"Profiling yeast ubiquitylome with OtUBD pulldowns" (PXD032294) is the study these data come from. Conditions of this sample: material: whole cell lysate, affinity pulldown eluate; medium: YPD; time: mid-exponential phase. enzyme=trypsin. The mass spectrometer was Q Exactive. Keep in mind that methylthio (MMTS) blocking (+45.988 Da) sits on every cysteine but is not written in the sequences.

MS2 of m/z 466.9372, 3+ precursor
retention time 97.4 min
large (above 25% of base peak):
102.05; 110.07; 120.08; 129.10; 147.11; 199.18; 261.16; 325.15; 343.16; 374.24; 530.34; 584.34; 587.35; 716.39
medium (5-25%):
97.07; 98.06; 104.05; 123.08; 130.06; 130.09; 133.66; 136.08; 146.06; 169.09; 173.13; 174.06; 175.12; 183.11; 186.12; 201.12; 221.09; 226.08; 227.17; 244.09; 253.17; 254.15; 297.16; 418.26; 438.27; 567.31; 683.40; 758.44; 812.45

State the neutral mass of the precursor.
That works out to 1397.790 Da: (m/z − 1.00728) × 3.

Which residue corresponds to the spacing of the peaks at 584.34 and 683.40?
Delta = 99.06; match: valine (V) (residue mass 99.07).

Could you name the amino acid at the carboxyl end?
Lysine, K.

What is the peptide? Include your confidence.
KLVNEVENVLNK, 0.99

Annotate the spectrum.
102.05 E immonium
129.10 y1-H2O
130.09 y1-NH3
147.11 y1
261.16 y2
325.15 VNE-H2O internal
343.16 VNE internal
374.24 y3
438.27 b4-NH3
567.31 b5-NH3
584.34 b5
587.35 y5
683.40 b6
716.39 y6
812.45 b7

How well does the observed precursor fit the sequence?
With a calculated m/z of 466.9366, the error comes to +1.4 ppm.

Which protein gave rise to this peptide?
Serine/threonine-protein kinase GIN4 (GIN4, Q12263), residues 1125 to 1136.

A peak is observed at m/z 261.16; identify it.
m/z 261.16: y2, the last 2 residues (NK), charge 1+.